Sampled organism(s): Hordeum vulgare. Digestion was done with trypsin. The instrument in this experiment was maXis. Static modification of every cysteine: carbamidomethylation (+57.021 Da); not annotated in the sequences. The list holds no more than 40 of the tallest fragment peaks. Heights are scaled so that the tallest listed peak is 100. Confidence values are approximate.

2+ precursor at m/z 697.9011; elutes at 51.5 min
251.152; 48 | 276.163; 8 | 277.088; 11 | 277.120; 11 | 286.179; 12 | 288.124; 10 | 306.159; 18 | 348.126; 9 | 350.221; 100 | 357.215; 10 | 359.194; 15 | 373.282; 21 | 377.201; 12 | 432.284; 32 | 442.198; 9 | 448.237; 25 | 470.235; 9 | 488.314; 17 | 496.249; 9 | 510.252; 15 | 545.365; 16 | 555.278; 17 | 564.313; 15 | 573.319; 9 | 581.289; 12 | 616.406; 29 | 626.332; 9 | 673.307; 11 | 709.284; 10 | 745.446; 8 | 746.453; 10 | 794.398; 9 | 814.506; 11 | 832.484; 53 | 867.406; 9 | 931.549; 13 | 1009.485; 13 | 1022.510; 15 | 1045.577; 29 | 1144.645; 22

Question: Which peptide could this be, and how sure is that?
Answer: LHVCANVLDLIK
How sure: 99%

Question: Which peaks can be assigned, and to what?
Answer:
b(3) 350.22
b(2) 251.15
y(9) 1045.58
y(10) 1144.65
y(3) 373.28
y(4) 488.31
b(4) 510.25
b(9) 1022.51
y(10)-NH3++ 564.31
b(5) 581.29
y(7) 814.51
b(7) 794.40